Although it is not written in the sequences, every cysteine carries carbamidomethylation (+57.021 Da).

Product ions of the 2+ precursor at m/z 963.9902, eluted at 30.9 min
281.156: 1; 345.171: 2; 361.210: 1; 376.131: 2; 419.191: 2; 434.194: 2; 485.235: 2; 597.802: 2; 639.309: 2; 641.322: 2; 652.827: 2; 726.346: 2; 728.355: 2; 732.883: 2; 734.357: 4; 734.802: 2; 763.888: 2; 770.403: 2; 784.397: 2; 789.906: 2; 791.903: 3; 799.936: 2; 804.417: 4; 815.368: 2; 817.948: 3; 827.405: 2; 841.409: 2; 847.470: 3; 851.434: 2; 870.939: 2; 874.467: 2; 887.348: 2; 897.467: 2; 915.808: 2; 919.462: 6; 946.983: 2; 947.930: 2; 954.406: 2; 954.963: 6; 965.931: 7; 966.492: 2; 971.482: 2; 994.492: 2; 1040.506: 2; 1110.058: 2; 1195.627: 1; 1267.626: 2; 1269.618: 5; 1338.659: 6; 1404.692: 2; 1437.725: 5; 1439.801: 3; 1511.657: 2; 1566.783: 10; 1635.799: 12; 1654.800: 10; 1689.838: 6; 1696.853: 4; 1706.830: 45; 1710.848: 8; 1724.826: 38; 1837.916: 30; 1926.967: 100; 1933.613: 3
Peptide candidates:
1) VGSTPEYVHTPVAVESAIA | fair
Observed mass: 1925.966 Da
Explained peaks: b4 (345.171); y4 (361.210); y15++ (791.903); b16++ (827.405); b18++ (919.462); b12 (1267.626); b13 (1338.659); b14 (1437.725); b15 (1566.783); b16-H2O (1635.799); b17-H2O (1706.830); b17 (1724.826); b18 (1837.916); p (1926.967)

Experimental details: The biological source of the sample is Periconia digitata. Digest: trypsin. What were the spectra measured on? timsTOF Pro.